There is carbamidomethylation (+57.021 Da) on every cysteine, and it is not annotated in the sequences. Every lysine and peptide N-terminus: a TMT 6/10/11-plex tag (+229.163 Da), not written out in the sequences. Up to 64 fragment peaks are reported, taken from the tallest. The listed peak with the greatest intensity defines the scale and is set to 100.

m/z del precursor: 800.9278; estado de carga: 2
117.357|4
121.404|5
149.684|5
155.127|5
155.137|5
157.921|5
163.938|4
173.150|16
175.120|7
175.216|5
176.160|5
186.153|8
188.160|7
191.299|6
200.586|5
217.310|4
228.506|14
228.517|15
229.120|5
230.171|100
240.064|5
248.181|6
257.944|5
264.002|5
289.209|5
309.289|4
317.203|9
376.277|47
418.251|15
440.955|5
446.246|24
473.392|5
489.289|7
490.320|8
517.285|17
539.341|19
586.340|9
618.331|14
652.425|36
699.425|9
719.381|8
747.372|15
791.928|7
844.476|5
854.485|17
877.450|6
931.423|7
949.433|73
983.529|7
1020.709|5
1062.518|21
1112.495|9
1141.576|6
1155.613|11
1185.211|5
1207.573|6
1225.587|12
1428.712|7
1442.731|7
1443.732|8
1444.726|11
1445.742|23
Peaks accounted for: 376.277 y1 +K | 539.341 y2 +Y | 652.425 y3 +L | 854.485 y5 +SD | 983.529 y6 +E | 1155.613 y8 +AT | 317.203 b1 +S | 446.246 b2 +E | 517.285 b3 +A | 618.331 b4 +T | 747.372 b5 +E | 949.433 b7 +SD | 1062.518 b8 +L | 1225.587 b9 +Y | 931.423 b7-H2O | 1207.573 b9-H2O | 289.209 a1 | 418.251 a2 | 489.289 a3 | 719.381 a5 | 791.928 parent-H2O^2+ | 229.120 int. DL | 230.171 intact tag
Call: SEATESDLYK, confident
Modified residues: only the fixed ones; Elemental formula: C64[13C]8H115N13[15N]2O25; Precursor mass error: +0.8 ppm; Backbone bonds with an ion: 8 of 9; Source protein: DNA-directed RNA polymerase II subunit RPB2 (RPB2, P08518); Residues: 182-191; Stretches of unproven order: S6-D7

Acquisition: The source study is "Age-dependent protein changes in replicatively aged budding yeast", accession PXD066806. Source species: Saccharomyces cerevisiae. The sample: strain: BY4743 (diploid); material: isolated nuclei. Peptides were produced with trypsin as the protease. The data come from Q Exactive.